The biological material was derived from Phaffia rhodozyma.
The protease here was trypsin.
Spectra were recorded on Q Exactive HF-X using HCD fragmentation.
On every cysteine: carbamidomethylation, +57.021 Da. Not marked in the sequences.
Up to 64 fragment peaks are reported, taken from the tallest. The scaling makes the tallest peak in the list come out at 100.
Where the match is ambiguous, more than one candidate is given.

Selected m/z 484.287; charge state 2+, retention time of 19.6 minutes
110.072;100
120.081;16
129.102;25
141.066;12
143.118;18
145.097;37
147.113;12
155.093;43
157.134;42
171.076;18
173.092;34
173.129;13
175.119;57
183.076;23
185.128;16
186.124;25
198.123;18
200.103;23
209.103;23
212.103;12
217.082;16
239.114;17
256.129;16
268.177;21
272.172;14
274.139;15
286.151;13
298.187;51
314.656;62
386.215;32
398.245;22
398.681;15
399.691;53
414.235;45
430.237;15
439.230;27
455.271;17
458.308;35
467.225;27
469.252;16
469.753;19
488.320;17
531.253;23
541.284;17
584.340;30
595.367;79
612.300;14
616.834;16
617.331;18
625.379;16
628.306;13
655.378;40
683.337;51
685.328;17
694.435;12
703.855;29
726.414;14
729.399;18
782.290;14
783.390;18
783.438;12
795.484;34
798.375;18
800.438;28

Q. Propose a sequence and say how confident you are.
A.
1. TATVHAVIR - 0.99

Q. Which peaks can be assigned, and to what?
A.
* 175.119 = y1 +R
* 458.308 = y4 +AVI
* 595.367 = y5 +H
* 298.187 = y5^2
* 694.435 = y6 +V
* 795.484 = y7 +T
* 398.245 = y7^2
* 173.092 = b2 +TA
* 274.139 = b3 +T
* 256.129 = b3-H2O
* 145.097 = a2
* 110.072 = immonium H

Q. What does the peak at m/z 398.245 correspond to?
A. The ion at m/z 398.245 is y7^2, corresponding to the last 7 residues (TVHAVIR), charge 2+.

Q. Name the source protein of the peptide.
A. Origin recognition complex subunit 1 (A0A0F7SUS1), residues 511 to 519.